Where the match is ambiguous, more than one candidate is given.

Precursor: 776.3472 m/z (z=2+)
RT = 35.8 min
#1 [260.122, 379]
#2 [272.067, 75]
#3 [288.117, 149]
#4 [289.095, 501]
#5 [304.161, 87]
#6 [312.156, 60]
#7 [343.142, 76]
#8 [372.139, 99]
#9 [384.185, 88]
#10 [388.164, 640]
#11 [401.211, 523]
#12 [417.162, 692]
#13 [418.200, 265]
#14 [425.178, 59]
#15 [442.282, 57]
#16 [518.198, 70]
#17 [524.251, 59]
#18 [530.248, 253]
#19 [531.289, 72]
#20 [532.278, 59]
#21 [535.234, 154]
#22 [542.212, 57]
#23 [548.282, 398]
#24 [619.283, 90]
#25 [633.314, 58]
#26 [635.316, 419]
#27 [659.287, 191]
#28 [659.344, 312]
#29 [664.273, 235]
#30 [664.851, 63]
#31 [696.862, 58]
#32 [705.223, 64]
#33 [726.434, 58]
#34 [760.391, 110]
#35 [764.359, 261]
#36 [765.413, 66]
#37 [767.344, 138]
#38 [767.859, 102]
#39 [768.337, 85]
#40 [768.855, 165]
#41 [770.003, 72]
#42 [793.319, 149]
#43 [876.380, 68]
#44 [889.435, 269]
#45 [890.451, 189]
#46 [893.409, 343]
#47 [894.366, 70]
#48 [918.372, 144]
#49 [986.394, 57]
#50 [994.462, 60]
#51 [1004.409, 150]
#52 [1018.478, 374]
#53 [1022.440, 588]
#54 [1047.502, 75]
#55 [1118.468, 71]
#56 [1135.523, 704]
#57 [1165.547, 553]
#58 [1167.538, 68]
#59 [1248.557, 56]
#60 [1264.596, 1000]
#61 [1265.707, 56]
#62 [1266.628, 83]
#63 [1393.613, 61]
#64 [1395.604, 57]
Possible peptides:
- (cam)-TEELEEESFPER: highly likely
Molecular formula: C65H98N16O28
Calculated monoisotopic mass: 1550.6736 Da
Precursor mass error: +4.0 ppm
Matched intensity: 44%
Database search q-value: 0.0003
Protein: Thyroid hormone receptor-associated protein 3 (THRAP3, Q9Y2W1)
Location: 487-498
Protein's organism: Homo sapiens
Precursor neutral mass: 1550.680 Da
Fragment annotation:
| m/z | ion |
|---|---|
| 260.122 | a2 |
| 288.117 | b2 |
| 304.161 | y2 |
| 384.185 | y3-NH3 |
| 401.211 | y3 |
| 417.162 | b3 |
| 530.248 | b4 |
| 548.282 | y4 |
| 635.316 | y5 |
| 659.287 | b5 |
| 764.359 | y6 |
| 767.344 | prec-H2O++ |
| 876.380 | y7-NH3 |
| 893.409 | y7 |
| 986.394 | b8-H2O |
| 1004.409 | b8 |
| 1022.440 | y8 |
| 1135.523 | y9 |
| 1393.613 | y11 |

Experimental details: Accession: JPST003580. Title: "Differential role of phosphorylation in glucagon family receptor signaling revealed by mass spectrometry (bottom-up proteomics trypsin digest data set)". Organism of origin: Homo sapiens. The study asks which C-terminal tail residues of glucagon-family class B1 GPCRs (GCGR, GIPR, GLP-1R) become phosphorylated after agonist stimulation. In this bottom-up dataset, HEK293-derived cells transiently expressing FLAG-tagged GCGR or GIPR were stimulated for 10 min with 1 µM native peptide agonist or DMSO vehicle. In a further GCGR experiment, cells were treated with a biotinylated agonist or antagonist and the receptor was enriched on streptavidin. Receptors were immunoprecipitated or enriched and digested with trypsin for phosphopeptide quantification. FreeStyle 293-F lysates; anti-FLAG (or streptavidin) enrichment on AssayMap Bravo; reduction, alkylation, trypsin/Lys-C digest; nanoElute C18 80 min gradient on timsTOF Pro, DDA-PASEF and DIA-PASEF; Mascot search and Skyline quantification. Conditions of this sample: strain: FreeStyle 293-F; material: cells; treatment: glucagon (1-29); dose: 1 µM; time: 10 min. The proteins underwent trypsin digestion.